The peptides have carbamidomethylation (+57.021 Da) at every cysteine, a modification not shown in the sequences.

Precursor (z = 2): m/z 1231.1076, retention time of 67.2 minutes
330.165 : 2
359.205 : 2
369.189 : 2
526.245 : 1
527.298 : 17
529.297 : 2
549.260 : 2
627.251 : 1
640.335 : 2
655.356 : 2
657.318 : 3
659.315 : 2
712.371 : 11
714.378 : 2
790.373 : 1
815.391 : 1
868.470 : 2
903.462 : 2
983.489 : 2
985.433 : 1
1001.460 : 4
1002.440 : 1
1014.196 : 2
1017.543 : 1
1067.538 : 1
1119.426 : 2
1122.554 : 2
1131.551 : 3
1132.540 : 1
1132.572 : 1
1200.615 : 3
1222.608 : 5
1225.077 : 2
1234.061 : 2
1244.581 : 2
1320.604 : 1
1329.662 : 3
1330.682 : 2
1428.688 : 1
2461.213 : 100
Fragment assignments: y3 (359.205) | y5 (527.298) | y6 (655.356) | y7 (712.371) | y9 (868.470) | y13 (1200.615) | y14 (1329.662) | b3 (330.165) | b6 (657.318) | b8 (815.391) | b11 (1132.572) | y23-NH3++ (1122.554) | b5-NH3 (526.245) | b10-H2O (1001.460) | b10-NH3 (1002.440) | b12-NH3 (1244.581) | b15-H2O (1428.688) | p-NH3++ (1222.608) | p (2461.213)
Leading candidate: VTEVNNGTGFIEGGAFGVGQPAPSR
Est. probability: 90%
Also possible: none
Modifications: none
Chemical formula: C107H165N31O36
Precursor error: -1.1 ppm
Matched intensity: 82%
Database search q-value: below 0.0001
Observed mass: 2460.201 Da
Residues whose order the peaks leave open: V1-E3, V4-N6, G7-T8, G9-I11, G13-F16, G17-V18, P21-A22, P23-R25

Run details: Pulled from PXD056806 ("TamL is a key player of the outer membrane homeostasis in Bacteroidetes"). The analysed material came from Flavobacterium johnsoniae. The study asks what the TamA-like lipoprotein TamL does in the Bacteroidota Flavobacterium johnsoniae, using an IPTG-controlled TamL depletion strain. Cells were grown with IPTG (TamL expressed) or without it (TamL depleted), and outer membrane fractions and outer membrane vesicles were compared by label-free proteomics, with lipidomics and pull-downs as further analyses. Enzyme: trypsin. What were the spectra measured on? timsTOF Pro.